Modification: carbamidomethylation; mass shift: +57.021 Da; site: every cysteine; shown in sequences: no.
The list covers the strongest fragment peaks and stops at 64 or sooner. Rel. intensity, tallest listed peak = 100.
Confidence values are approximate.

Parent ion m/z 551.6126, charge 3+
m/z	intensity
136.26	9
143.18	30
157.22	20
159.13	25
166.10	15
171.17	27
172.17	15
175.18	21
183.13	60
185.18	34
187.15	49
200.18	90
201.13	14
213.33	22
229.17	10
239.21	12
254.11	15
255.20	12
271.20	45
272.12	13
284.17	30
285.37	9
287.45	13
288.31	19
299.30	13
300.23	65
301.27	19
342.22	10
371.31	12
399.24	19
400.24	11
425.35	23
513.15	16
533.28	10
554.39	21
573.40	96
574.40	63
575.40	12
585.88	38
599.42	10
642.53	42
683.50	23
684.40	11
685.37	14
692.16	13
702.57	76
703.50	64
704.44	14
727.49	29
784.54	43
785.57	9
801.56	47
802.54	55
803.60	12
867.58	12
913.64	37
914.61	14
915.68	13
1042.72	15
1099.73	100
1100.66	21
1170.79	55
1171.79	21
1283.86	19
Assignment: AQAVLAGEETEEHLR
Estimated confidence: 99%
Also possible: -
Formula: C69H113N21O26 | Mass error: -0.4 ppm | Bond coverage: 10 of 14 | Protein: Phosphosugar isomerase (DR_1852, Q9RTB3) | Protein positions: 317-331 | Species: Deinococcus radiodurans | Observed mass: 1651.816 Da
Peak labels:
136.26	9	none
143.18	30	none
157.22	20	y1-H2O
159.13	25	none
166.10	15	none
171.17	27	none
172.17	15	none
175.18	21	y1
183.13	60	none
185.18	34	none
187.15	49	none
200.18	90	b2
201.13	14	none
213.33	22	y3++
229.17	10	none
239.21	12	none
254.11	15	none
255.20	12	none
271.20	45	b3
272.12	13	none
284.17	30	none
285.37	9	none
287.45	13	none
288.31	19	y2
299.30	13	none
300.23	65	none
301.27	19	none
342.22	10	none
371.31	12	none
399.24	19	none
400.24	11	none
425.35	23	y3
513.15	16	none
533.28	10	none
554.39	21	y4 or b6
573.40	96	none
574.40	63	none
575.40	12	none
585.88	38	y10++
599.42	10	none
642.53	42	y11++
683.50	23	y5 or b13++
684.40	11	none
685.37	14	none
692.16	13	y12++
702.57	76	none
703.50	64	none
704.44	14	none
727.49	29	y13++
784.54	43	y6
785.57	9	y6 iso1
801.56	47	none
802.54	55	none
803.60	12	none
867.58	12	none
913.64	37	y7
914.61	14	y7 iso1
915.68	13	none
1042.72	15	y8
1099.73	100	y9 or b11
1100.66	21	none
1170.79	55	y10
1171.79	21	y10 iso1
1283.86	19	y11

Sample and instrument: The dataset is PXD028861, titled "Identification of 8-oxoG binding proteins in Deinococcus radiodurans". Species sampled: Deinococcus radiodurans R1 = ATCC 13939 = DSM 20539. Sample details: strain: R1 (ATCC 13939); material: whole-cell lysate; genotype: wild type; treatment: 8-oxoG-modified RNA bait; medium: TGY; time: harvested at OD600 0.8; extract: RNA affinity pull-down eluate. The proteins underwent trypsin digestion. The data were collected using HCD fragmentation. The fragment scans are low resolution (about ±0.5 m/z).